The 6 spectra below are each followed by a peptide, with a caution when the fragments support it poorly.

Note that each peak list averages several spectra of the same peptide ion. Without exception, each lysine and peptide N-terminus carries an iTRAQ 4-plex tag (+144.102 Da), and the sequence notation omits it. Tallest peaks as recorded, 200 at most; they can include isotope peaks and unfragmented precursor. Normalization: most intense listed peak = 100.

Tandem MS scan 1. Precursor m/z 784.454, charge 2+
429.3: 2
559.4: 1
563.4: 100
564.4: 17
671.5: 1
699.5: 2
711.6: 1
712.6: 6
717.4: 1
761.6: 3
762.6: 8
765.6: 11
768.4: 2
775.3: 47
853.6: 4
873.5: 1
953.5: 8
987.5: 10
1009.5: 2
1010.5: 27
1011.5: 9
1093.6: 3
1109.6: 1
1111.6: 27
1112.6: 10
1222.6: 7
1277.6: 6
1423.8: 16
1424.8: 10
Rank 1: ALQTGTSSDKK
Estimated confidence: high
Calculated mass: 1566.8943 Da | Intensity explained: 84%
Explained peaks: 429.3 = a3+ | 563.4 = y2+ | 564.4 = y2+ M+1 | 765.6 = y4+ | 775.3 = precursor-H2O++ | 873.5 = b8-NH3+ | 953.5 = y6+ | 987.5 = b9-H2O+ | 1010.5 = y7+ | 1011.5 = y7+ M+1 | 1093.6 = y8-H2O+ | 1111.6 = y8+ | 1112.6 = y8+ M+1 | 1222.6 = y9-NH3+ | 1277.6 = b10+

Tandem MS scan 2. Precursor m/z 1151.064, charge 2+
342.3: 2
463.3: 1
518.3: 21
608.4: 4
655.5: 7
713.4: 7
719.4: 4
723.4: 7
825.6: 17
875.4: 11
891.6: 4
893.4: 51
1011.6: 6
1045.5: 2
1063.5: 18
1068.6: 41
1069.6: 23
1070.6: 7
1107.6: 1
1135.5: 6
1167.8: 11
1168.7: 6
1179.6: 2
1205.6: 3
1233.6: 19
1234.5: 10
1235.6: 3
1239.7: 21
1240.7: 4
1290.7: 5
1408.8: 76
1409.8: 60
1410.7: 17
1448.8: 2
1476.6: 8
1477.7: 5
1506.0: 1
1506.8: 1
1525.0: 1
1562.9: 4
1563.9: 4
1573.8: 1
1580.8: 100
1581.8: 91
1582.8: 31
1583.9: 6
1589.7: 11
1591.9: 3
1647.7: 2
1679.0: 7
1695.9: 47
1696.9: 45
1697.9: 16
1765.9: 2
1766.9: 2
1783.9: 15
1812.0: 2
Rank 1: AGSMDN[+0.9840]GDGIAVGWLGHPVFR
Estimated confidence: high
Calculated mass: 2300.1130 Da | Intensity explained: 82%
Explained peaks: 342.3 = b3-H2O+ | 463.3 = a4+ | 518.3 = y4+ | 655.5 = y5+ | 825.6 = y7+ | 875.4 = b8-H2O+ | 893.4 = b8+ | 1011.6 = y8+ | 1045.5 = b10-H2O+ | 1063.5 = b10+ | 1068.6 = y9+ | 1069.6 = y9+ M+1 | 1167.8 = y10+ | 1168.7 = y10+ M+1 | 1205.6 = a12+ | 1233.6 = b12+ | 1234.5 = b12+ M+1 | 1290.7 = b13+ | 1408.8 = y13+ | 1409.8 = y13+ M+1 | 1448.8 = a14+ | 1476.6 = b14+ | 1477.7 = b14+ M+1 | 1506.8 = y14-NH3+ | 1562.9 = y15-H2O+ | 1580.8 = y15+ | 1581.8 = y15+ M+1 | 1589.7 = b15+ | 1679.0 = y16-NH3+ | 1695.9 = y16+ | 1696.9 = y16+ M+1 | 1765.9 = b17-H2O+ | 1783.9 = b17+

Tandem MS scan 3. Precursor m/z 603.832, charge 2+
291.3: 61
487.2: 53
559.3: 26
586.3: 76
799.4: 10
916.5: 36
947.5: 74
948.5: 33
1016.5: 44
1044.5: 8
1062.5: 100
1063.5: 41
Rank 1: N[+0.9840]GAVDSQVK
Estimated confidence: fairly high
Calculated mass: 1205.6496 Da | Intensity explained: 47%
Explained peaks: 291.3 = y1+ | 487.2 = b4+ | 799.4 = b7-H2O+ | 916.5 = b8+ | 947.5 = y8+ | 948.5 = y8+ M+1

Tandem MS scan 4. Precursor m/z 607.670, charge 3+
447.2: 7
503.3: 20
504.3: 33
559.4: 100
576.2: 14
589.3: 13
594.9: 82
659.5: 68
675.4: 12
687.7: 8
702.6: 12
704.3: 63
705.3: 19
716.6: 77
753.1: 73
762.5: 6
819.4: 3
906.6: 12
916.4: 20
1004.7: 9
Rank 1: GDEEELVKENVK
Estimated confidence: high
Calculated mass: 1819.9893 Da | Intensity explained: 84%
Explained peaks: 504.3 = y3+ | 559.4 = y7++ | 594.9 = b8++ | 659.5 = b9++ | 704.3 = b5+ | 705.3 = b5+ M+1 | 716.6 = b10++ | 753.1 = y10++ | 916.4 = b7+ | 1004.7 = y6+

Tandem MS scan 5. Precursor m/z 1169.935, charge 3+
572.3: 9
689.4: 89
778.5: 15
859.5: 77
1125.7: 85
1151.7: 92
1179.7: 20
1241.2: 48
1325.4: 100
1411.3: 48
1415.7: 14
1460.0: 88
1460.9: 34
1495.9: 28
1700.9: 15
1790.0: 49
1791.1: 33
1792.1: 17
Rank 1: ATGTDVVAAVEEQDSTPVVAEDKETVASEK
Estimated confidence: low
Explained peaks: 572.3 = b5-H2O+ | 689.4 = b6+ | 778.5 = y6+ | 859.5 = b8+ | 1179.7 = y8+ | 1325.4 = y22++ | 1415.7 = b13+ | 1460.0 = y25++ | 1700.9 = b16-H2O+ | 1790.0 = y14+ | 1791.1 = y14+ M+1

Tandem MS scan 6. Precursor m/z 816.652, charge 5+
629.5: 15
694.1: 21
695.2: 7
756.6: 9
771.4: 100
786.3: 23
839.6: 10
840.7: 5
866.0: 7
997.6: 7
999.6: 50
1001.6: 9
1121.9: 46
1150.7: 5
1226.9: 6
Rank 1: ITNGLDFEDKLHPGGPFDPLGLAKDPEQGALLK
Estimated confidence: low
Explained peaks: 694.1 = y10++ | 756.6 = y6-NH3+ | 771.4 = y20+++ | 786.3 = y12++ | 999.6 = y8+ | 1121.9 = b18++ | 1226.9 = b20++

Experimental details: The sample was taken from Arabidopsis thaliana. Fragmentation was done with CID. Fragment masses are of low resolution, good to about 0.5 m/z.